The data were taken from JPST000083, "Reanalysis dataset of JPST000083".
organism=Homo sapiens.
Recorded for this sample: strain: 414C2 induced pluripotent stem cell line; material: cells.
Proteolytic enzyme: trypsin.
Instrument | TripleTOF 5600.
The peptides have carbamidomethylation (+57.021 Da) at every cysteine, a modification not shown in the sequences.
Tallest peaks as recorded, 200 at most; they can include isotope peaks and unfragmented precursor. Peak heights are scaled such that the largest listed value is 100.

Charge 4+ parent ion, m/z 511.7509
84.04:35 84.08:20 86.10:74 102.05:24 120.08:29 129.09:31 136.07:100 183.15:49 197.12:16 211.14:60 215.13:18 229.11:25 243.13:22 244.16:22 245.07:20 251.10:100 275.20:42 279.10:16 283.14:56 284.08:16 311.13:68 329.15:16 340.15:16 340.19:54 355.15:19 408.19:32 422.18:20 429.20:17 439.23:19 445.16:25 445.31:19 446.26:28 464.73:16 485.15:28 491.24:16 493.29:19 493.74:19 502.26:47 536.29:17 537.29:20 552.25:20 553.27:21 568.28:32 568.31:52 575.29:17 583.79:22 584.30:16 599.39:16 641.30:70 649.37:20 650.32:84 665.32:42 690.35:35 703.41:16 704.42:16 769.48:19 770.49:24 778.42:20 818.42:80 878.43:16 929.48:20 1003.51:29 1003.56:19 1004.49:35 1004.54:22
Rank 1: FYPLEIDYGQDEEAVKK, probability 99%
Modifications: none
Chemical formula: C94H138N20O31
Monoisotopic mass: 2042.9837 Da
Backbone bonds with an ion: 9 of 16
Peak annotations:
650.32 b_5
818.42 y_7
86.10 Imm-L/I
641.30 y_11²⁺
311.13 b_2
283.14 a_2
340.19 int PLE
502.26 y_9²⁺
275.20 y_2
408.19 b_3
1003.51 y_9
120.08 Imm-F
445.16 int DEEA
583.79 y_10²⁺
929.48 y_8-NH3
445.31 y_4
493.74 y_9-NH3²⁺
878.43 b_7